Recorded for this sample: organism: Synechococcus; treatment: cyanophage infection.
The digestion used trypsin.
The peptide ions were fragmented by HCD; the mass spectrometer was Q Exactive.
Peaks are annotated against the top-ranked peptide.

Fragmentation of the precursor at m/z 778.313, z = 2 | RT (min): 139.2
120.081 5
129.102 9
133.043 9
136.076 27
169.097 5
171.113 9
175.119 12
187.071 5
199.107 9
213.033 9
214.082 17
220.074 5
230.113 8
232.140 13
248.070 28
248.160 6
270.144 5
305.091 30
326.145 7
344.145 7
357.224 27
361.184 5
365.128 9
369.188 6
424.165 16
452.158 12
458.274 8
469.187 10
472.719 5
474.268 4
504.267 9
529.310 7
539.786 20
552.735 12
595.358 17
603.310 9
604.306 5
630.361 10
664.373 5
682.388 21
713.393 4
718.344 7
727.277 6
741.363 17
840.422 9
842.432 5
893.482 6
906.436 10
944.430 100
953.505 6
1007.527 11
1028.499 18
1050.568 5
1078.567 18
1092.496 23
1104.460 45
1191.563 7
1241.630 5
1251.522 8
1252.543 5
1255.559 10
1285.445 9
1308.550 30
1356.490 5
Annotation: {"120.081": "immonium F", "133.043": "immonium C(cam)", "175.119": "y1", "220.074": "a2", "248.070": "b2", "305.091": "b3", "365.128": "internal-C[Carbamidomethyl]GF", "424.165": "a4", "452.158": "b4", "472.719": "y8^2", "552.735": "y9^2", "944.430": "y8", "1104.460": "y9", "1251.522": "y10", "1308.550": "y11"}
Peptide matches:
  SC[Carbamidomethyl]GFC[Carbamidomethyl]PEEELGDR | 0.99
Chemical formula: C62H94N18O25S2
Theoretical neutral mass: 1554.6079 Da
Intensity explained: 40%
Backbone bonds with an ion: 5 of 12
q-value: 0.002